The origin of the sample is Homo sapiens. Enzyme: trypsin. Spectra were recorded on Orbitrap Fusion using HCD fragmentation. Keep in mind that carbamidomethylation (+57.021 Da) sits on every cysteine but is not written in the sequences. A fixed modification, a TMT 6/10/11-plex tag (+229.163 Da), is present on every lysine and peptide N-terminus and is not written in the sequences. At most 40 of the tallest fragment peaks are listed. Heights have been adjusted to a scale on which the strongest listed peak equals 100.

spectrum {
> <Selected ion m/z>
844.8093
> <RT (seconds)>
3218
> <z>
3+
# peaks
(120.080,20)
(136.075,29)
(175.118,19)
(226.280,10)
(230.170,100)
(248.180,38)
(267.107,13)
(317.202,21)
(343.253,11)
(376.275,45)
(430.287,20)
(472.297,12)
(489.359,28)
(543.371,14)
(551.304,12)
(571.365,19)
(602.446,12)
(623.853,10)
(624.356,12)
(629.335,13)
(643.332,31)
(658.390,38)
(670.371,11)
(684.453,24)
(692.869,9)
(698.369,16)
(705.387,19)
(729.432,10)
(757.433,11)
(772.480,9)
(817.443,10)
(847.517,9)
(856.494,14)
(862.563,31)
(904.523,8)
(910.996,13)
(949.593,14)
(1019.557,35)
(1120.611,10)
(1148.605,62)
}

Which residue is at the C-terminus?
Residue: lysine (K).

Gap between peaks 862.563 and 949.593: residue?
Gap 87.030: serine (S), residue mass 87.032.

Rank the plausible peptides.
1. IEVLYGDEHVAQSPYILK (prob. 99%)

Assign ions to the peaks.
230.170  intact tag
1148.605  b8
376.275  y1
1019.557  b7
862.563  y5
643.332  b9(2+)
136.075  Y immonium
489.359  y2
684.453  b4
571.365  b3
949.593  y6
543.371  a3
267.107  internal EH
472.297  b2
602.446  y3
757.433  y11(2+)
343.253  b1
1120.611  a8
847.517  b5
692.869  b10(2+)
904.523  b6

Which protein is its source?
Protein O-glucosyltransferase 3 (POGLUT3, Q7Z4H8), residues 116 to 133.